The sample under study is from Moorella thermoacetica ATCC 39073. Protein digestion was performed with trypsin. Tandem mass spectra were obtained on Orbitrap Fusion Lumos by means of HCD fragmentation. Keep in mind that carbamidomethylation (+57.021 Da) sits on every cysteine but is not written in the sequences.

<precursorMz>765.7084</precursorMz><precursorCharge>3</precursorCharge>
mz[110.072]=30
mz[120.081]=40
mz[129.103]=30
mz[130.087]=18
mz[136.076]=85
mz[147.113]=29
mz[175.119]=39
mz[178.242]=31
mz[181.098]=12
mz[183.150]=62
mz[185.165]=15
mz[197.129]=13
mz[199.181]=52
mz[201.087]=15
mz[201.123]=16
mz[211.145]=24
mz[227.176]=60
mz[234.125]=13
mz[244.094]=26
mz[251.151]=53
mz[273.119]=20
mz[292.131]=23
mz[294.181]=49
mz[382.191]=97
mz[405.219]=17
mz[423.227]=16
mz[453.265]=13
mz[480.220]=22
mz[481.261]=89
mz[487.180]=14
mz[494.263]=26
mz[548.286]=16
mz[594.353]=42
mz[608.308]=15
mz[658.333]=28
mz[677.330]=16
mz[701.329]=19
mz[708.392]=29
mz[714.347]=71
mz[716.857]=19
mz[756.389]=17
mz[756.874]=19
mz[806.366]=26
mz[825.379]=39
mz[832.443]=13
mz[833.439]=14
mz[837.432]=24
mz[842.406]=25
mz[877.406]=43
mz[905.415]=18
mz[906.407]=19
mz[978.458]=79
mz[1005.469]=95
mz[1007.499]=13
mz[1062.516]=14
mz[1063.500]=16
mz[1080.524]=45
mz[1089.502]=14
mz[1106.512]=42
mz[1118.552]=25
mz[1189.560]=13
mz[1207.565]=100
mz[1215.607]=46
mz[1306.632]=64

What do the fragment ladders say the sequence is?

Converting the precursor at m/z 765.7084 (3+) to neutral mass gives 2294.103 Da.

The y ions, taken from the C-terminus, build up from water plus a proton (19.018):
y1 147.113: +128.095 = K
y2 294.181: +147.068 = F
y3 423.227: +129.046 = E
y4 494.263: +71.036 = A
y6 714.347: +220.084 = perhaps G + Y (order unknown)
y7 842.406: +128.059 = Q
y8 1005.469: +163.063 = Y
y9 1118.552: +113.083 = L/I
y10 1215.607: +97.055 = P
Difference between MH+ and the last y ion: 1079.50 = an unresolved gap

b ladder as read from the N-terminus, with a proton (1.007) as the base:
b2 251.151: +250.144 = perhaps H + L/I (order unknown)
b3 382.191: +131.040 = M
b4 481.261: +99.070 = V
b5 594.353: +113.092 = L/I
b6 708.392: +114.039 = N
b7 837.432: +129.040 = E
b9 1080.524: +243.092 = perhaps D + Q, or E + N, or G + W (order unknown)

Together the steps give [250.144 Da]MVLNE[243.092 Da]PLYQ[220.084 Da]AEFK, with each open stretch written as its mass. Any L could be I.

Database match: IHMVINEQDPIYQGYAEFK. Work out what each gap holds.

250.144 = IH (calculated 250.143)
243.092 = QD (calculated 243.086)
220.084 = GY (calculated 220.085)
The whole peptide comes to 2294.104 Da, against 2294.103 measured.

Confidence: confident
Identified fragments: 147.113 is y1, 294.181 is y2, 423.227 is y3, 494.263 is y4, 714.347 is y6, 842.406 is y7, 1005.469 is y8, 1118.552 is y9, 1215.607 is y10, 608.308 is y10++, 251.151 is b2, 382.191 is b3, 481.261 is b4, 594.353 is b5, 708.392 is b6, 837.432 is b7, 1080.524 is b9, 129.103 is y1-H2O, 130.087 is y1-NH3, 405.219 is y3-H2O, 825.379 is y7-NH3, 1062.516 is b9-H2O, 1063.500 is b9-NH3, 453.265 is a4, 183.150 is int PI-CO, 201.087 is int AE, 211.145 is int PI, 244.094 is int NE, 292.131 is int YQ, 487.180 is int NEQD, 110.072 is H immonium, 120.081 is F immonium, 136.076 is Y immonium